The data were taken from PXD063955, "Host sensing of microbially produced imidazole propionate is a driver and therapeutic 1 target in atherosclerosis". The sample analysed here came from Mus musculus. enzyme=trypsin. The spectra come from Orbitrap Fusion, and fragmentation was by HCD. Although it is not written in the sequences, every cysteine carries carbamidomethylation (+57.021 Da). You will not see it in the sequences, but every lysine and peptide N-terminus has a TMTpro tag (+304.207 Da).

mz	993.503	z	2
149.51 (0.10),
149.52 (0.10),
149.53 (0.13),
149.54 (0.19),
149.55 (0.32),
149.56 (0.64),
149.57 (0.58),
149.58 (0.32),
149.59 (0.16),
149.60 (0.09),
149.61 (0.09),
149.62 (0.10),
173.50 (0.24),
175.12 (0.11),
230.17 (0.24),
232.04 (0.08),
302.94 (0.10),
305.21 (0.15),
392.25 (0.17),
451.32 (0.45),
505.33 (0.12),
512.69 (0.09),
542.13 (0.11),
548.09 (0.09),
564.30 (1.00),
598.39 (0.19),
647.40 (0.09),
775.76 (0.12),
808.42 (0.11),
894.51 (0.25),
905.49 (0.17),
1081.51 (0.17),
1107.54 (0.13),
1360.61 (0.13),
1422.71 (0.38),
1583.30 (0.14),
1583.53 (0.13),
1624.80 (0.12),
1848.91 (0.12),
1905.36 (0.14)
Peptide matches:
1) GSDPFASDCFFK | very high
Formula: C78[13C]14H134N16[15N]4O26S
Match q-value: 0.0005
Organism: Mus musculus
Measured neutral mass: 1984.991 Da
Residues the ladder does not order: G1-D3, P4-F5, S7-D8, C9-F10
Interpreted peaks: 305.21: intact tag, 451.32: y1, 564.30: b3, 598.39: y2, 808.42: b5, 905.49: y4, 1081.51: b8, 1107.54: y6, 1422.71: y9